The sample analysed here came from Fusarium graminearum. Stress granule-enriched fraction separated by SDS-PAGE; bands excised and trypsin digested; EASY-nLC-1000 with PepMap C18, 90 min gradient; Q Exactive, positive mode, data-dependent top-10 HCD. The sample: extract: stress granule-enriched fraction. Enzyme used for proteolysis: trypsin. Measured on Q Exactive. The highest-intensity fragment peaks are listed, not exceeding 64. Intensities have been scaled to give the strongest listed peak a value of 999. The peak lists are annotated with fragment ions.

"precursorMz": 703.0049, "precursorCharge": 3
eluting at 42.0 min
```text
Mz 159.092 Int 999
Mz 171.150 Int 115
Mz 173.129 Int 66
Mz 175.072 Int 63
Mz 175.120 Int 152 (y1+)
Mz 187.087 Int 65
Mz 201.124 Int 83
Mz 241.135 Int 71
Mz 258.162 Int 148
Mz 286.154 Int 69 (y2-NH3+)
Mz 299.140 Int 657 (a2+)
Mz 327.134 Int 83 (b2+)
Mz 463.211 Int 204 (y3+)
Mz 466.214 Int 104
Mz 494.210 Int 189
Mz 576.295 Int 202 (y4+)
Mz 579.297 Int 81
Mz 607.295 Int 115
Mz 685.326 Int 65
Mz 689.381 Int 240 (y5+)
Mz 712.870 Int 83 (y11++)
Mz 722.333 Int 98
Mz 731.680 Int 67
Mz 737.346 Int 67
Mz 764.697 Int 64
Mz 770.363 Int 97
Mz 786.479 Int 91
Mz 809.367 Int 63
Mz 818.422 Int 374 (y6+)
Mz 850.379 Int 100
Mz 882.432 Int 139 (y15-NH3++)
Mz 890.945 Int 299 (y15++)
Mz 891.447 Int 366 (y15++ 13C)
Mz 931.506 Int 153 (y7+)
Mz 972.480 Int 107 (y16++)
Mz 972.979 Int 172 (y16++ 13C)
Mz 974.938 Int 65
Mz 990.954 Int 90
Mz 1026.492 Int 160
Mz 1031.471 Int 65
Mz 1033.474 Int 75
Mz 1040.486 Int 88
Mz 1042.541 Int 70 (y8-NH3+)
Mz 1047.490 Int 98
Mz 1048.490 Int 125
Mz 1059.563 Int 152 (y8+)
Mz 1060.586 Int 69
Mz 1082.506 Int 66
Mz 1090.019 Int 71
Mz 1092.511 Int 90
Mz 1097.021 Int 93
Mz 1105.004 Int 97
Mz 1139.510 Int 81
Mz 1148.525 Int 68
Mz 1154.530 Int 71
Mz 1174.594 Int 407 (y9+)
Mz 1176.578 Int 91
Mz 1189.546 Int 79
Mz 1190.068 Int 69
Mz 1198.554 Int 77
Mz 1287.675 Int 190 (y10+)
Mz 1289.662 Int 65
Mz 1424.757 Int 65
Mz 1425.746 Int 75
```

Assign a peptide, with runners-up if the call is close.
YYGGNQHIDQIELLC(+57.02)QR - 99%